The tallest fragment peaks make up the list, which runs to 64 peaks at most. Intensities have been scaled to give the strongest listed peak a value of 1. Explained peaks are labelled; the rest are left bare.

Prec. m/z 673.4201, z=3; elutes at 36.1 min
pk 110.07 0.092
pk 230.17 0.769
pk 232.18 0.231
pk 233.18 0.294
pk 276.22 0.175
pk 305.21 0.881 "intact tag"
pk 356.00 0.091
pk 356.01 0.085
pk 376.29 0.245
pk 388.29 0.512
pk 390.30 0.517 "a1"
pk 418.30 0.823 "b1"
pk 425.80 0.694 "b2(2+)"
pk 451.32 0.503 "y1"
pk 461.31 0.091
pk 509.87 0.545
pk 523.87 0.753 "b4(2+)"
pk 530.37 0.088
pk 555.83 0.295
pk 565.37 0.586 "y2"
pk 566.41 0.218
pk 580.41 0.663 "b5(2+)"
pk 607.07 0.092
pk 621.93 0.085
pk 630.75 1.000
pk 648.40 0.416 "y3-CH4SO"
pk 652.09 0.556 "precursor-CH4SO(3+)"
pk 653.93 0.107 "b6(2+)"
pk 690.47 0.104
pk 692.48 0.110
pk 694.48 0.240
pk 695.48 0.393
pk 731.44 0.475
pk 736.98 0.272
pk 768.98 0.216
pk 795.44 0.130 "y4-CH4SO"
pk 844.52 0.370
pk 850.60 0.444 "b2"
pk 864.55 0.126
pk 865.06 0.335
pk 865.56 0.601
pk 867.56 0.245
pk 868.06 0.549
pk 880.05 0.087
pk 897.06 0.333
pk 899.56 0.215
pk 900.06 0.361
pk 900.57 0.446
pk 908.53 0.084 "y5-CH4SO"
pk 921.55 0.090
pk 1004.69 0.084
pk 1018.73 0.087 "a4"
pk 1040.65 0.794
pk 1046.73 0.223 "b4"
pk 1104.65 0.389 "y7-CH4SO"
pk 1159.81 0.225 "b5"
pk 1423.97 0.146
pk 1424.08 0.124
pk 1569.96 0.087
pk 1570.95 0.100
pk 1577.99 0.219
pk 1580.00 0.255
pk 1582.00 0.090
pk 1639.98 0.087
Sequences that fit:
1. [TMTpro]-IK[TMTpro]PVLM[Oxidation]M[Oxidation]NK[TMTpro] (high)
Modified residues: a TMTpro tag on the N-terminus, a TMTpro tag on K2, oxidation on M6, oxidation on M7 and a TMTpro tag on K9
Mass error: +6.7 ppm
Intensity explained: 39%

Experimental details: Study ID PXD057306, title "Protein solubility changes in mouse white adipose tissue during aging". The sample material stems from Mus musculus. The study examines how protein solubility (the insoluble proteome) changes in mouse white adipose tissue with aging. Soluble and insoluble tissue fractions were labeled with 18-plex TMT, pooled into one mix, and analyzed as a series of basic pH reverse phase fractions. The sample: run type: fraction series; material: white adipose tissue; fraction: basic pH reverse phase fraction 40. For digestion, trypsin was used. Instrument: Q Exactive HF; fragmentation: HCD.